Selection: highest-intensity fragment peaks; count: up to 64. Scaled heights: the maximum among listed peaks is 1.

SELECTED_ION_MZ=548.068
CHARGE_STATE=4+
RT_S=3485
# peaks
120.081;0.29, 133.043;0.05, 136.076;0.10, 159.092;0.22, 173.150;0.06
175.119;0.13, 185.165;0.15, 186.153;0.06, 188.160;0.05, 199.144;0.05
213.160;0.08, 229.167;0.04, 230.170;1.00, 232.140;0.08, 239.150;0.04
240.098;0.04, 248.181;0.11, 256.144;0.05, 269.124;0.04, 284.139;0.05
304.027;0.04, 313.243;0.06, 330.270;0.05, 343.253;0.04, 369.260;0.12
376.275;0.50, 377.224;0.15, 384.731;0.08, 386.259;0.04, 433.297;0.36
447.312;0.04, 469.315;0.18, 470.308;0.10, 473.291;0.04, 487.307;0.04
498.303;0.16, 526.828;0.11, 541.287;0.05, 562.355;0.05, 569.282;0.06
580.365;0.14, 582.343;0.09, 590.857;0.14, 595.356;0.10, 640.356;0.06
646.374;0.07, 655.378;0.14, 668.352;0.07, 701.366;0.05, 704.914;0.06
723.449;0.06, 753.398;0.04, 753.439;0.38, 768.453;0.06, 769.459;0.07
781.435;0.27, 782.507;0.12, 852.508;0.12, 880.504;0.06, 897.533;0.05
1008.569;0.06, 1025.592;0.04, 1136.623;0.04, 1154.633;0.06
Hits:
- IVREPWVEQDK[+229.1629]FGK[+229.1629] | 0.99
PTMs: a TMT 6/10/11-plex tag on K11 and a TMT 6/10/11-plex tag on K14
Protein: 4-hydroxyphenylpyruvate dioxygenase (Hpd, P49429)
Position in protein: 117-130
Neutral mass: 2188.243 Da
Stretches of unproven order: I1-V2
Matched peaks: imm. F (120.081); imm. W (159.092); a2 (185.165); b2 (213.160); intact tag (230.170); int(PW-CO) (256.144); int(PW) (284.139); b3 (369.260); y1 (376.275); y2 (433.297); y4^2+ (469.315); a4 (470.308); int(DK[+229.1629]) (473.291); b4 (498.303); y5^2+ (526.828); y3-H2O (562.355); int(REPW) (569.282); y3 (580.365); y6-NH3^2+ (582.343); y6^2+ (590.857); b5 (595.356); y7-H2O^2+ (646.374); y7^2+ (655.378); y8^2+ (704.914); a6 (753.439); b6 (781.435); a7 (852.508); b7 (880.504)

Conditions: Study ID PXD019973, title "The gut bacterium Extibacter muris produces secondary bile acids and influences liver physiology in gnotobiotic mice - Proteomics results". Organism of origin: Mus musculus. The sample: material: liver. Proteins were subjected to digestion with trypsin. The instrument was Q Exactive HF.